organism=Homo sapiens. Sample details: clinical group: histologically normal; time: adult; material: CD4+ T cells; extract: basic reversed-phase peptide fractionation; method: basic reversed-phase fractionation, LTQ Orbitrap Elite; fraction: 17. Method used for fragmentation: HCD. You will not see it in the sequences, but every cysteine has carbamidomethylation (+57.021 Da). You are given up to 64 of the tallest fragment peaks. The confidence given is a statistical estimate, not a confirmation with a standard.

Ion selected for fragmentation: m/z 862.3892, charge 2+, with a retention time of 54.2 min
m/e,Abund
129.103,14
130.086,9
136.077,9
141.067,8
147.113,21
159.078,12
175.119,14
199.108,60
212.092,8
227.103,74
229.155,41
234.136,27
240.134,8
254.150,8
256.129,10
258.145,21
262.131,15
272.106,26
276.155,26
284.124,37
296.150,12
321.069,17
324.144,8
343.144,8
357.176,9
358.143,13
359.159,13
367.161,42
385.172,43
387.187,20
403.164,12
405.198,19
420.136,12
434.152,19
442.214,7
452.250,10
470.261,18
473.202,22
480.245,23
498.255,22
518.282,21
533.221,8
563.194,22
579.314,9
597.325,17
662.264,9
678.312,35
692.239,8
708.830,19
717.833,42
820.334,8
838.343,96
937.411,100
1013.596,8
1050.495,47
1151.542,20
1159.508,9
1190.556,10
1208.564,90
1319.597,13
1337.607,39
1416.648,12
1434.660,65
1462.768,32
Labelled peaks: y1+ (147.113); y2+ (276.155); y3+ (405.198); y4+ (518.282); y5+ (678.312); y6+ (838.343); y7+ (937.411); y8+ (1050.495); y9+ (1151.542); y10+ (1208.564); y11+ (1337.607); y12+ (1434.660); y12++ (717.833); b2+ (159.078); y1-H2O+ (129.103); y1-NH3+ (130.086); y2-H2O+ (258.145); y3-H2O+ (387.187); y6-H2O+ (820.334); y10-H2O+ (1190.556); y12-H2O+ (1416.648); y12-H2O++ (708.830); b2-H2O+ (141.067); b3-H2O+ (272.106); int. PE-CO (199.108); int. PE (227.103); int. PEG (284.124); int. CC (321.069); int. MPE (358.143); int. PEGT (385.172); int. CLE (403.164); int. VCC (420.136); int. CCL (434.152); int. PEGTI (498.255); int. IVCC (533.221); int. CCLE (563.194); int. PEGTIV (597.325)
Possible identities: {"GTMPEGTIVCCLEEK": "secure"}
Modified residues: only the fixed ones
Precursor error: +0.7 ppm
Measured neutral mass: 1722.764 Da